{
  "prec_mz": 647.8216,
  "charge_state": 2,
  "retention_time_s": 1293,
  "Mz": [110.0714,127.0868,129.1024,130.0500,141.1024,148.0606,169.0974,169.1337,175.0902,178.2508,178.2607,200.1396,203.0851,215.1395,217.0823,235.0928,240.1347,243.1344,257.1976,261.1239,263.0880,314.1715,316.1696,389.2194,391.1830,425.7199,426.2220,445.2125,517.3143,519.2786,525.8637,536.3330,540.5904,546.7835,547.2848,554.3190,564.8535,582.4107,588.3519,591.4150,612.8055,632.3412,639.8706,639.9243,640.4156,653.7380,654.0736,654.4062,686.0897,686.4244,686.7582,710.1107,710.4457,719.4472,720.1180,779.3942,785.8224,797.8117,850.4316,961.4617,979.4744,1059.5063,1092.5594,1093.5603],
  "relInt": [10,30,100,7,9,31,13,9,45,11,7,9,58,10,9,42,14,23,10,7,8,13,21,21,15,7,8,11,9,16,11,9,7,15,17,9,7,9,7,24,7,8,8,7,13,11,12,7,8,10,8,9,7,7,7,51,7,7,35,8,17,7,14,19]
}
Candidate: AMLEAPYKKDE - confident
PTMs: none; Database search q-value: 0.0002; Species: Homo sapiens; Residues whose order the peaks leave open: A1-M2, P6-Y7
Fragment assignments:
148.0606  y(1) +E
263.0880  y(2) +D
391.1830  y(3) +K
519.2786  y(4) +K
779.3942  y(6) +PY
850.4316  y(7) +A
425.7199  y(7)²⁺
979.4744  y(8) +E
1092.5594  y(9) +L
546.7835  y(9)²⁺
203.0851  b(2) +AM
316.1696  b(3) +L
445.2125  b(4) +E
130.0500  y(1)-H2O
961.4617  y(8)-H2O
175.0902  a(2)
314.1715  int(LEA)
389.2194  int(PYK)
517.3143  int(PYKK)
632.3412  int(PYKKD)
547.2848  y(9)²⁺+i
1093.5603  y(9)+i

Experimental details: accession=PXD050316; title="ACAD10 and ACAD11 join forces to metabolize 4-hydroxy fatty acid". The origin of the sample is Homo sapiens. Experimental condition: material: cell lysate affinity pull-down; extract: anti-HA pull-down. The digestion used Glu-C. Recorded with HCD fragmentation (instrument: Orbitrap Fusion Lumos).